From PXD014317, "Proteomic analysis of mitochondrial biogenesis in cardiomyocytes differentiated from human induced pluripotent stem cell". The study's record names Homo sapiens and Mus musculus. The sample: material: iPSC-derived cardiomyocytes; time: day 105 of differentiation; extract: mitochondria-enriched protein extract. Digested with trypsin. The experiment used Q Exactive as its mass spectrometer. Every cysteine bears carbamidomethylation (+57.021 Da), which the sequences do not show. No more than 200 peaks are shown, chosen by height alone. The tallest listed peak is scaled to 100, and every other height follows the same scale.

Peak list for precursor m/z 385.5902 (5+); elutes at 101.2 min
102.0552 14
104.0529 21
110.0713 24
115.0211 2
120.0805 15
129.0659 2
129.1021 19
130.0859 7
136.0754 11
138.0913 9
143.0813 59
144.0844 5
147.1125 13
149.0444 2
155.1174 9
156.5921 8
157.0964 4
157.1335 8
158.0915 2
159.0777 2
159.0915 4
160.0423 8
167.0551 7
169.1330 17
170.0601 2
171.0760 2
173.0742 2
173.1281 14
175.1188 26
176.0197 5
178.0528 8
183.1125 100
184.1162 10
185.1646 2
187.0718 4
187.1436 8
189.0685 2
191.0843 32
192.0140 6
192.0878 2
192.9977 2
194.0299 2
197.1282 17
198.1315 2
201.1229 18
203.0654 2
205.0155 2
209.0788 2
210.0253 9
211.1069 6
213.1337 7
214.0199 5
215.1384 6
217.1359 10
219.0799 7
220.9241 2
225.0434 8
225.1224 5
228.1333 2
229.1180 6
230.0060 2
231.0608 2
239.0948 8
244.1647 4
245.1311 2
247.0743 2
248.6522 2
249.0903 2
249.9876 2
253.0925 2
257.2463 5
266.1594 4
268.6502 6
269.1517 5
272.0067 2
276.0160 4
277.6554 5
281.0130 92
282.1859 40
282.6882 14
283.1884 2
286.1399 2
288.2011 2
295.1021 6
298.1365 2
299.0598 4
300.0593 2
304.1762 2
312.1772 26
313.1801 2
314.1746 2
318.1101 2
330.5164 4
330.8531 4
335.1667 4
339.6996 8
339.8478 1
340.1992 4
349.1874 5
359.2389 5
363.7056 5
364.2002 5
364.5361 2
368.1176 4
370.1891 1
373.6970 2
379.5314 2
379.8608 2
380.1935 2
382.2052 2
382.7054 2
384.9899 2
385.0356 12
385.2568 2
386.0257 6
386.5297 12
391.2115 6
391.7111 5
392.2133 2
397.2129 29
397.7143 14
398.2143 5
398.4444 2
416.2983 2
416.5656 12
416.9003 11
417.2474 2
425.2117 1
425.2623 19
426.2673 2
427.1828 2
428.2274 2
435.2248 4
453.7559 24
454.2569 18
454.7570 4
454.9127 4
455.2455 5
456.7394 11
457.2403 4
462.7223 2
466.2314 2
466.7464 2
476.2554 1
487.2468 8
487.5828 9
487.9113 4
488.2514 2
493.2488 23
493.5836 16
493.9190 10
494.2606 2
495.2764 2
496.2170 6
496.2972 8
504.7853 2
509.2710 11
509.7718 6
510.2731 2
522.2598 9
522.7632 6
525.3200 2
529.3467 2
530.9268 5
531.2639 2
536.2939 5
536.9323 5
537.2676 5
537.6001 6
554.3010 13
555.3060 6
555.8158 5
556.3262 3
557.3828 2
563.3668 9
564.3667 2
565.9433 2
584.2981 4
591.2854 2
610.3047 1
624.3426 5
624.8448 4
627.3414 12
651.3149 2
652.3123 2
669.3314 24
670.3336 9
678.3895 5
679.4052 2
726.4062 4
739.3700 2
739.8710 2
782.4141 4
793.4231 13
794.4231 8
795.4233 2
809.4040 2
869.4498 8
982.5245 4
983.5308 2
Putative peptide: EVSMDDHKLSLDELHR
Estimated confidence: 0.99
Modified residues: none | Elemental formula: C80H130N24O29S | Intensity explained: 27% | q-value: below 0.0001
Fragment matches:
- a1+, 102.0552
- immonium M, 104.0529
- immonium H, 110.0713
- y2++, 156.5921
- y1-NH3+, 158.0915
- y1+, 175.1188
- a2+, 201.1229
- b2-H2O+, 211.1069
- y3++, 213.1337
- b2+, 229.1180
- y4-H2O++, 268.6502
- y4++, 277.6554
- b3-H2O+, 298.1365
- y2+, 312.1772
- y2+ M+1, 313.1801
- y5++, 335.1667
- int DDH, 368.1176
- int ELH, 380.1935
- y10+++, 416.5656
- y10+++ M+1, 416.9003
- y3+, 425.2623
- y3+ M+1, 426.2673
- y7++, 435.2248
- y11+++, 454.9127
- y11+++ M+1, 455.2455
- y12+++, 493.2488
- y12+++ M+1, 493.5836
- y12+++ M+2, 493.9190
- int DDHK, 496.2170
- y4-H2O+, 536.2939
- y13+++, 536.9323
- y13+++ M+1, 537.2676
- y13+++ M+2, 537.6001
- y4+, 554.3010
- y4+ M+1, 555.3060
- y9++, 555.8158
- y14+++, 565.9433
- y10++, 624.3426
- y10++ M+1, 624.8448
- y5-H2O+, 651.3149
- y5-NH3+, 652.3123
- y5+, 669.3314
- y5+ M+1, 670.3336
- y12++, 739.3700
- y12++ M+1, 739.8710
- y6+, 782.4141
- y7+, 869.4498
- y8+, 982.5245
- y8+ M+1, 983.5308
Likely also present: IMGEVMHALR (3+), giving b2+ 245.1311, y2+ 288.2011, y3+ 359.2389, y4+ 496.2972, y5+ 627.3414, y6+ 726.4062